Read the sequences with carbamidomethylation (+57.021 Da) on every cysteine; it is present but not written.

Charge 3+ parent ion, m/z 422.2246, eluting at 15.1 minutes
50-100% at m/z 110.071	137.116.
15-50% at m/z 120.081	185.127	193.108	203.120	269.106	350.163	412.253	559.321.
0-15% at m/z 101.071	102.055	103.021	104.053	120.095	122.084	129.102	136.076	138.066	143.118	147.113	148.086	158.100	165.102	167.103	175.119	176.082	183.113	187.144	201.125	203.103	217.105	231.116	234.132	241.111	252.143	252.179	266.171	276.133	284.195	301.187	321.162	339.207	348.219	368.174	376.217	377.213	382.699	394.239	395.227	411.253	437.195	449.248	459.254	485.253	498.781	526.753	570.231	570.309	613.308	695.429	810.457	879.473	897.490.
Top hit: HMVSDK[+8.0142]FQVR[+10.0083], probability 0.99
PTMs: a heavy SILAC label on K6 and a heavy SILAC label on R10
Chemical formula: C42[13C]12H87N11[15N]6O15S
Calculated monoisotopic mass: 1263.6513 Da
Mass error: +0.5 ppm
Cleavages seen: 8 of 9
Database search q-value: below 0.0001
Protein's organism: Homo sapiens
Residues whose order the peaks leave open: H1-M2
Interpreted peaks: 185.127 -> y1, 284.195 -> y2, 412.253 -> y3, 559.321 -> y4, 695.429 -> y5, 348.219 -> y5(2+), 810.457 -> y6, 897.490 -> y7, 449.248 -> y7(2+), 498.781 -> y8(2+), 269.106 -> b2, 368.174 -> b3, 570.231 -> b5, 394.239 -> y3-H2O, 395.227 -> y3-NH3, 879.473 -> y7-H2O, 350.163 -> b3-H2O, 437.195 -> b4-H2O, 241.111 -> a2, 203.120 -> internal MV-CO, 231.116 -> internal MV, 252.143 -> internal DK[+8.0142], 276.133 -> internal FQ, 101.071 -> imm. Q, 104.053 -> imm. M, 110.071 -> imm. H, 120.081 -> imm. F

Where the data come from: The sample was sourced from Homo sapiens. Sample details: strain: HEK293T; material: nuclear extract pull-down; extract: mononucleosome pull-down, in-gel digest; bait: H2AK119ub1 mononucleosome and unmodified H2A mononucleosome mixed. Proteolysis was carried out with trypsin. Precursors were fragmented using HCD; instrument: Q Exactive.